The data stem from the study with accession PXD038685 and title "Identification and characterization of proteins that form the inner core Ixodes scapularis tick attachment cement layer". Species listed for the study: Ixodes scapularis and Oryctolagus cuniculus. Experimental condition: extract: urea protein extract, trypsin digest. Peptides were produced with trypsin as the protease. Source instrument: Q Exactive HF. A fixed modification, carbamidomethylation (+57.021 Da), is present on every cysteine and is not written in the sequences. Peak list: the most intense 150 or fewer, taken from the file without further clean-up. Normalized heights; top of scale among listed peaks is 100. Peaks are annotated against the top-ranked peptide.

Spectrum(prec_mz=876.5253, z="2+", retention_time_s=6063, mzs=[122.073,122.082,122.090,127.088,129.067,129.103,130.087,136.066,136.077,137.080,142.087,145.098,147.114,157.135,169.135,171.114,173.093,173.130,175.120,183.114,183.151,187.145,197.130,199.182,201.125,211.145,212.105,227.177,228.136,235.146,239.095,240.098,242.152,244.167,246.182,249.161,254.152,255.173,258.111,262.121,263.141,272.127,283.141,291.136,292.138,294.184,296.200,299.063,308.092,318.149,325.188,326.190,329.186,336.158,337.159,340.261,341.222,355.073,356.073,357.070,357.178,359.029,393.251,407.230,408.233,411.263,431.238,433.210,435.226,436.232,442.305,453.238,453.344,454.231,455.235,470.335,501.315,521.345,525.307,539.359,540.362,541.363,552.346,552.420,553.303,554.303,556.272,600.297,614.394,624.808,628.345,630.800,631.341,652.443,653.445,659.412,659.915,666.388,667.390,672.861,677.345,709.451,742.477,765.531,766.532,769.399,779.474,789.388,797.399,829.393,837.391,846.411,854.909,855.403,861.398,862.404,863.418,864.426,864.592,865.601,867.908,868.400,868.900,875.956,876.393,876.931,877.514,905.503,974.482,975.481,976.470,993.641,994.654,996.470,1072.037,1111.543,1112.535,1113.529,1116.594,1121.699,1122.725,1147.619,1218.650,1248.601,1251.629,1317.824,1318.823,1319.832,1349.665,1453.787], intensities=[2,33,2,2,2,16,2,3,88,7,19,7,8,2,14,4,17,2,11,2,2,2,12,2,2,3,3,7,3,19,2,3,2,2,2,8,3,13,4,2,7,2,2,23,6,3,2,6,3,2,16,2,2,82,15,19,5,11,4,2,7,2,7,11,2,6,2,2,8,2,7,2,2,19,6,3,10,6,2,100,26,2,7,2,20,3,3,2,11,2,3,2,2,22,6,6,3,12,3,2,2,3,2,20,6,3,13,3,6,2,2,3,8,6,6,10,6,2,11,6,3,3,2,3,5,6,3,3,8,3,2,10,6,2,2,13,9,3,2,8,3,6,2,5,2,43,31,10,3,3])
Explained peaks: 147.11 [y1 +K] | 246.18 [y2 +V] | 442.31 [y4 +PV] | 539.36 [y5 +P] | 652.44 [y6 +L] | 765.53 [y7 +I] | 864.59 [y8 +V] | 993.64 [y9 +E] | 1121.70 [y10 +Q] | 1317.82 [y12 +PV] | 659.41 [y12++] | 173.09 [b2 +TA] | 336.16 [b3 +Y] | 435.23 [b4 +V] | 129.10 [y1-H2O] | 130.09 [y1-NH3] | 552.35 [y10-H2O++] | 318.15 [b3-H2O] | 145.10 [a2] | 407.23 [a4] | 169.14 [int. VP-CO] | 183.15 [int. LP-CO] | 197.13 [int. VP] | 199.18 [int. IL-CO] | 211.15 [int. LP] | 227.18 [int. IL] | 228.14 [int. VQ] | 235.15 [int. YV-CO] | 240.10 [int. QE-H2O] | 258.11 [int. QE] | 263.14 [int. YV] | 294.18 [int. PPV] | 296.20 [int. VPV] | 325.19 [int. PVQ] | 357.18 [int. VQE] | 393.25 [int. PPVV] | 454.23 [int. PVQE] | 553.30 [int. PVQEV] | 666.39 [int. PVQEVI] | 136.08 [imm. Y] | 137.08 [imm. Y isotope] | 326.19 [int. PVQ isotope] | 337.16 [b3 isotope] | 408.23 [a4 isotope] | 436.23 [b4 isotope] | 455.24 [int. PVQE isotope] | 540.36 [y5 isotope] | 541.36 [y5 2nd isotope] | 554.30 [int. PVQEV isotope] | 653.45 [y6 isotope] | 659.92 [y12++ isotope] | 667.39 [int. PVQEVI isotope] | 766.53 [y7 isotope] | 865.60 [y8 isotope] | 1318.82 [y12 isotope] | 1319.83 [y12 2nd isotope]
Leading candidate: TAYVPVQEVILPPVVK
Confidence in the match: 99%
Precursor mass error: +7.3 ppm
Protein: Cuticular protein, putative (IscW_ISCW013218, B7QDD4)
Location: 148-163
Observed mass: 1751.036 Da
Order taken from the database: T1-A2, P5-V6, P13-V14